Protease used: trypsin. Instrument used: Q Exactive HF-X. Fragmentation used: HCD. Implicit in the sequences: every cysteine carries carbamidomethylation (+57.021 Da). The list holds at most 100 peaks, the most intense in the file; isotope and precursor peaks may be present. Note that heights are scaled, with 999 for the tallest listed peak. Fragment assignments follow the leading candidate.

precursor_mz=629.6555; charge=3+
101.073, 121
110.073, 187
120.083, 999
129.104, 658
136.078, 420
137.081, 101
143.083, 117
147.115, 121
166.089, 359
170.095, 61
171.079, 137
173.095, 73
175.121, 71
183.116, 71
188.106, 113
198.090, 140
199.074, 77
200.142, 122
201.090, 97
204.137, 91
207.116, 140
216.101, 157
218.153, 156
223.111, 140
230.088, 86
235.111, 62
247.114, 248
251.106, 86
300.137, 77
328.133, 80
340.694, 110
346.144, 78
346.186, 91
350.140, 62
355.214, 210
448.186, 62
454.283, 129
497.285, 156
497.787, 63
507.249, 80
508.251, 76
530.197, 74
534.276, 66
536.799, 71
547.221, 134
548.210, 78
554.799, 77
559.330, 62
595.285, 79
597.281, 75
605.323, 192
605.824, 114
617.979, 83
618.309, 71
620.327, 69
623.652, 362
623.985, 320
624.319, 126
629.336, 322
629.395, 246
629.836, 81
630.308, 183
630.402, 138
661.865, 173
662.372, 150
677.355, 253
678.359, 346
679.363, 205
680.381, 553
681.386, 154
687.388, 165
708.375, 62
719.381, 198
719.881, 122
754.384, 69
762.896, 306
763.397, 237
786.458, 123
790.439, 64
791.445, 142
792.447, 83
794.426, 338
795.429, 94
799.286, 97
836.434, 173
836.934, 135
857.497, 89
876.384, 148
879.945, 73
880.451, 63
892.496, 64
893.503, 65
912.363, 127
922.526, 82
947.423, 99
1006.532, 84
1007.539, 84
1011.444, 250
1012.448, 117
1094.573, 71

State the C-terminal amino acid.
It is lysine (K).

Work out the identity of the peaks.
{"147.115": "y1", "218.153": "y2", "355.214": "y3", "454.283": "y4", "680.381": "y6", "340.694": "y6^2+", "794.426": "y7", "922.526": "y8", "497.285": "y9^2+", "554.799": "y10^2+", "605.323": "y11^2+", "661.865": "y12^2+", "719.381": "y13^2+", "762.896": "y14^2+", "836.434": "y15^2+", "879.945": "y16^2+", "216.101": "b2", "129.104": "y1-H2O", "200.142": "y2-H2O", "754.384": "y14-NH3^2+", "198.090": "b2-H2O", "199.074": "b2-NH3", "346.144": "b3-NH3", "547.221": "b5-H2O", "548.210": "b5-NH3", "876.384": "b8-H2O", "947.423": "b9-H2O", "595.285": "b11-H2O^2+", "101.073": "a1", "188.106": "a2", "623.652": "precursor-H2O^3+", "207.116": "internal-SF-CO", "235.111": "internal-SF", "350.140": "internal-FSD", "534.276": "internal-PEVHA", "110.073": "immonium H", "120.083": "immonium F", "497.787": "y9^2+ isotope", "605.824": "y11^2+ isotope", "623.985": "precursor-H2O^3+ isotope", "624.319": "precursor-H2O^3+ 2nd isotope", "662.372": "y12^2+ isotope", "681.386": "y6 isotope", "719.881": "y13^2+ isotope", "763.397": "y14^2+ isotope", "795.429": "y7 isotope", "836.934": "y15^2+ isotope", "880.451": "y16^2+ isotope"}

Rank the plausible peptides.
QSFSDLTDAKNPEVHAK, 99%

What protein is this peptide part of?
Alkaline shock response membrane anchor protein AmaP (CKN69_00110, A0A2R7ZWH2, Carnobacterium divergens), residues 101 to 117 (not unique: other genes encoding it, 1).

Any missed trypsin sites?
Count: 1. Location: after K10.

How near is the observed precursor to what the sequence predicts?
Calculation gives m/z 629.6463, hence an error of +14.6 ppm.

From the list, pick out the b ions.
b2.